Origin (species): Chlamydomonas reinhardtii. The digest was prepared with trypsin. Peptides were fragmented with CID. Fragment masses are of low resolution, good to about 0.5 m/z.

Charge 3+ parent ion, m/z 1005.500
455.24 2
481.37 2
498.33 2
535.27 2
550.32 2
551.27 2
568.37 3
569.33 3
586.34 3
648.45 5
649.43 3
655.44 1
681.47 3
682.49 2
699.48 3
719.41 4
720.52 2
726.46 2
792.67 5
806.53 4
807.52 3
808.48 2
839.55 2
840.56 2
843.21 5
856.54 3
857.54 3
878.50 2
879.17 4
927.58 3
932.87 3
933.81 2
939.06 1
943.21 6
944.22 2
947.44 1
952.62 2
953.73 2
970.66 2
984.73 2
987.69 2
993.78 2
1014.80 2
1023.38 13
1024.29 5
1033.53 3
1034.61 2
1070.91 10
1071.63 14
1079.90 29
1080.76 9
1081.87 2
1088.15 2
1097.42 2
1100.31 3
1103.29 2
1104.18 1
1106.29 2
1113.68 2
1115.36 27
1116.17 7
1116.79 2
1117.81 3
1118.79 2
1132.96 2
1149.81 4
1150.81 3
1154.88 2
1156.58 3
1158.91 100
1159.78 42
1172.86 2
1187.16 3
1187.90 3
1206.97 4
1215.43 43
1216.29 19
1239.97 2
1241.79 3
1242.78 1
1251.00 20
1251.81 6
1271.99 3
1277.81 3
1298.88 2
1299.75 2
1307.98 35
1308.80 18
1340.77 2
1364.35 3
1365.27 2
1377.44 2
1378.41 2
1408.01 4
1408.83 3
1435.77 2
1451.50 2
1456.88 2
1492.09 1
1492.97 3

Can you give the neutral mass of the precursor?
3013.478 Da = 3 × (m/z − 1.00728).

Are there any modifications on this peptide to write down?
Modified: yes (carbamidomethylation on C11).

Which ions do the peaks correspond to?
648.45 y6, 719.41 y7 +A, 856.54 y8 +H, 927.58 y9 +A, 1340.77 y13, 792.67 y16++ +GAD, 843.21 y17++ +T, 943.21 y19++ +EA, 1023.38 y20++ +C[+57.0215], 1115.36 y22++ +AL, 1158.91 y23++ +S, 1215.43 y24++ +I, 1251.00 y25++ +A, 1307.98 y26++ +N, 1364.35 y27++ +I, 586.34 b6, 699.48 b7 +I, 857.54 b9 +SA, 970.66 b10 +L, 568.37 b6-H2O, 569.33 b6-NH3, 681.47 b7-H2O, 1079.90 y21++ or b22++, 720.52 y7 13C

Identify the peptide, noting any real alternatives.
ISSINAISALC[+57.0215]EATGADVSQVAHAIGTDSR
Match confidence: 99%

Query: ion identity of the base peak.
m/z 1158.91 is y23++: the last 23 residues (SALCEATGADVSQVAHAIGTDSR), charge 2+.

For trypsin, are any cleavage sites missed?
None.